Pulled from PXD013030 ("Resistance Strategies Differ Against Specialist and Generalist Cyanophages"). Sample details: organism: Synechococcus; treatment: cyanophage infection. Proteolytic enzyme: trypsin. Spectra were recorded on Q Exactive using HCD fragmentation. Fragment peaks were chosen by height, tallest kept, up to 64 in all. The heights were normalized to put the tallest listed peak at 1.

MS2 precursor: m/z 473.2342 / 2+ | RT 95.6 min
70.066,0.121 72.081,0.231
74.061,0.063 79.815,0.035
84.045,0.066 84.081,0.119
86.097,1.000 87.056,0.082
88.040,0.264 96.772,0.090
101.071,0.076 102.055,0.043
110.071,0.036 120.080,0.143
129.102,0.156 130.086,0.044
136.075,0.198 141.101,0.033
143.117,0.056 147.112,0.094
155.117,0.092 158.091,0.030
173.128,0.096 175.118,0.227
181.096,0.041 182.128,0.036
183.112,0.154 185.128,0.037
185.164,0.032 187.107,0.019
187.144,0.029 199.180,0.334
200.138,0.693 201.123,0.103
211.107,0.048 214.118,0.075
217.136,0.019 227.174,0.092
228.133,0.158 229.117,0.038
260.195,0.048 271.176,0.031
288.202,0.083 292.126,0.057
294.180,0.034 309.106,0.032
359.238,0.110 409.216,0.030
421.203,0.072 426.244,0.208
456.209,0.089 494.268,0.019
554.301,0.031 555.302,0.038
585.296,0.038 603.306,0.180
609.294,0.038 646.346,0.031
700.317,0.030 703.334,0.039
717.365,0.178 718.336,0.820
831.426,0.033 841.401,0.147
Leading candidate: NLDEDALR (confident)
Mods: none
Elemental formula: C38H64N12O16
Precursor mass error: -2.6 ppm
Bonds covered: 5 of 7
Order taken from the database: N1-L2, E4-D5
What each peak is:
86.097	immonium L/I
718.336	y6
200.138	a2
88.040	immonium D
175.118	y1
603.306	y5
228.133	b2
359.238	y3
201.123	int LD-CO
288.202	y2
87.056	a1
84.045	immonium E-H2O
211.107	b2-NH3
102.055	immonium E
585.296	y5-H2O
229.117	int LD
185.128	int AL
271.176	y2-NH3
700.317	y6-H2O
158.091	y1-NH3